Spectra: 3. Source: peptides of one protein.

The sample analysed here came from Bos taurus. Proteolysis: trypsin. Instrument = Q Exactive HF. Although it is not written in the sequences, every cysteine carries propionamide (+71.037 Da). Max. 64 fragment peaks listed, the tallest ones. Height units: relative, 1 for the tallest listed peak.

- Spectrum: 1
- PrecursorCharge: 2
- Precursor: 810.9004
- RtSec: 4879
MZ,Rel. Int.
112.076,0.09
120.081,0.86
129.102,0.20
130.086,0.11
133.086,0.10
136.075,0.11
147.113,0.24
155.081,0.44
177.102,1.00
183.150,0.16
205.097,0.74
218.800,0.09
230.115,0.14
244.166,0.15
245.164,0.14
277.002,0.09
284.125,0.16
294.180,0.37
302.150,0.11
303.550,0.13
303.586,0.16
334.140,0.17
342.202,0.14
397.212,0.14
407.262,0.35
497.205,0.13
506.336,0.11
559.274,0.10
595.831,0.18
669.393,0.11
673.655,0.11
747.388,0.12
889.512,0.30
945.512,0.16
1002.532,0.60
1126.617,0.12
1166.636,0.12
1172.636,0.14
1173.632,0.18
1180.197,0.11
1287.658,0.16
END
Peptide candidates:
- GFEDGLGFEYVIFK: high
Fragment matches: y1+ = 147.11, y2+ = 294.18, y3+ = 407.26, y4+ = 506.34, y5+ = 669.39, y7+ = 945.51, y8+ = 1002.53, y10+ = 1172.64, y11+ = 1287.66, b2+ = 205.10, b3+ = 334.14, y1-H2O+ = 129.10, y1-NH3+ = 130.09, a2+ = 177.10, internal-GFEY = 497.21, imm F = 120.08, imm Y = 136.08, y10+ 13C = 1173.63

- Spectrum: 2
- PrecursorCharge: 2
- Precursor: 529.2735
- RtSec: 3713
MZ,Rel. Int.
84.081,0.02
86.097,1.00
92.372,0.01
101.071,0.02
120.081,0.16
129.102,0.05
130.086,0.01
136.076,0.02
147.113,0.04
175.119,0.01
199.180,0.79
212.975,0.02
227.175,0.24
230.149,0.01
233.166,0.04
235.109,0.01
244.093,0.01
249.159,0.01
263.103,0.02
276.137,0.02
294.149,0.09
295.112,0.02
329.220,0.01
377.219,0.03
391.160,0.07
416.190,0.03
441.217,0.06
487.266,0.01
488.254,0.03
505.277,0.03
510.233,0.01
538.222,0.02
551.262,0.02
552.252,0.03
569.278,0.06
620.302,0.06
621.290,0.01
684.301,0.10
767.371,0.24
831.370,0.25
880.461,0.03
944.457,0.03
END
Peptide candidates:
- LLFDQFM(+15.99)K: high
Fragment matches: y1+ = 147.11, y2+ = 294.15, y3+ = 441.22, y4+ = 569.28, y5+ = 684.30, y6+ = 831.37, y6++ = 416.19, y7+ = 944.46, b2+ = 227.18, y1-H2O+ = 129.10, y1-NH3+ = 130.09, y2-CH4SO+ = 230.15, y2-H2O+ = 276.14, y3-CH4SO+ = 377.22, y4-CH4SO+ = 505.28, y4-H2O+ = 551.26, y4-NH3+ = 552.25, y5-CH4SO+ = 620.30, y6-CH4SO+ = 767.37, y7-CH4SO+ = 880.46, a2+ = 199.18, internal-FD-CO = 235.11, internal-DQ = 244.09, internal-FD = 263.10, internal-FM(+15.99) = 295.11, internal-FDQ = 391.16, imm K-NH3 = 84.08, imm L/I = 86.10, imm Q = 101.07, imm F = 120.08

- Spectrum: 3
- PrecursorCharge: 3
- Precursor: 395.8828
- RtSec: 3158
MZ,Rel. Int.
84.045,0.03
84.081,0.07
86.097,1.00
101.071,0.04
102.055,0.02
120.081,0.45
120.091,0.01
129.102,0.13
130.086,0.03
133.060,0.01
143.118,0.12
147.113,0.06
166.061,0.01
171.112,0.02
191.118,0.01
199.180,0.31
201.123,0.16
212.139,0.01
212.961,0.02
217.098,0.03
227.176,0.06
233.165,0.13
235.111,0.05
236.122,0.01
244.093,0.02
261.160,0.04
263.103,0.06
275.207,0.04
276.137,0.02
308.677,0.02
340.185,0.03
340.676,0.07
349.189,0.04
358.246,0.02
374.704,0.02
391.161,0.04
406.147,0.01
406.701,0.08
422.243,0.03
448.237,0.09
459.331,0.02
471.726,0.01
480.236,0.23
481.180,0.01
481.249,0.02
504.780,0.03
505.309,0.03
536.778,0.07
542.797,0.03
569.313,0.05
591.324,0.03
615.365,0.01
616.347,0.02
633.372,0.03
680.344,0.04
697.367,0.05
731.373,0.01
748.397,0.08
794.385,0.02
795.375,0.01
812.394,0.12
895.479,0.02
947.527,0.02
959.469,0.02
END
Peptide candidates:
- LLFDQFM(+15.99)KK: high
Fragment matches: y1+ = 147.11, y2+ = 275.21, y3+ = 422.24, y4+ = 569.31, y5+ = 697.37, y5++ = 349.19, y6+ = 812.39, y6++ = 406.70, y7+ = 959.47, y7++ = 480.24, y8++ = 536.78, b2+ = 227.18, y1-H2O+ = 129.10, y1-NH3+ = 130.09, y3-CH4SO+ = 358.25, y4-CH4SO+ = 505.31, y5-CH4SO+ = 633.37, y5-NH3+ = 680.34, y5-NH3++ = 340.68, y6-CH4SO+ = 748.40, y6-H2O+ = 794.39, y6-NH3+ = 795.38, y6-CH4SO++ = 374.70, y7-CH4SO++ = 448.24, y7-NH3++ = 471.73, y8-CH4SO++ = 504.78, a2+ = 199.18, internal-LF-CO = 233.17, internal-DQ = 244.09, internal-LF = 261.16, internal-FD = 263.10, internal-M(+15.99)K = 276.14, internal-FDQ = 391.16, imm Q-NH3 = 84.05, imm K-NH3 = 84.08, imm L/I = 86.10, imm Q = 101.07, imm F = 120.08

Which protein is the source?
Acyl-coenzyme A thioesterase THEM4 (THEM4, A1A4L1).

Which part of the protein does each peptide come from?
LLFDQFMK (59-66), LLFDQFMKK (59-67), GFEDGLGFEYVIFK (114-127).

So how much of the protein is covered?
Coverage: 23 of 237 residues, 10%.